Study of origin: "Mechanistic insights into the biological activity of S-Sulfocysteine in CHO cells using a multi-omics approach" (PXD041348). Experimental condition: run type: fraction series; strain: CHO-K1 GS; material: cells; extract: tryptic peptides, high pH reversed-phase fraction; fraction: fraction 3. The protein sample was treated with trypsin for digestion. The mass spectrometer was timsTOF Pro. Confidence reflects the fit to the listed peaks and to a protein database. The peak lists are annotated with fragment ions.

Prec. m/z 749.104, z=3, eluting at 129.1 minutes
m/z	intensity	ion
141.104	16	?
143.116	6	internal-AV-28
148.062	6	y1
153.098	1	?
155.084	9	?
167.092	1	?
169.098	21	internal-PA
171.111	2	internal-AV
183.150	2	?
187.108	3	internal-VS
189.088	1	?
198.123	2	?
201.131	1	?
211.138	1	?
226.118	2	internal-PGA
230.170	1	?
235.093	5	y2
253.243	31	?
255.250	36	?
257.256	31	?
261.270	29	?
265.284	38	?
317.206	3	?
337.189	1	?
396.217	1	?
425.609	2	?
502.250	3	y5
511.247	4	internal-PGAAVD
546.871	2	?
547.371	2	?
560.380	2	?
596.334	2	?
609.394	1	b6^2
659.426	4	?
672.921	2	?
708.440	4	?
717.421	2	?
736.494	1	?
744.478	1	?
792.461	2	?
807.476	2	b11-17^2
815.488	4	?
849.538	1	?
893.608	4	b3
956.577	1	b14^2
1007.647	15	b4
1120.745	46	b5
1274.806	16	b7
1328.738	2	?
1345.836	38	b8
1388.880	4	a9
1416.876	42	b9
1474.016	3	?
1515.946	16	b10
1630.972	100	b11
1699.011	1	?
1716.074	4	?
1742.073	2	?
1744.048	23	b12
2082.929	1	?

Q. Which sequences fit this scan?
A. [TMTpro]-K[TMTpro]GVNLPGAAVDLPAVSE
Posterior probability: 99%

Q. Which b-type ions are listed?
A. b3, b4, b5, b6, b7, b8, b9, b10, b11, b12 and b14.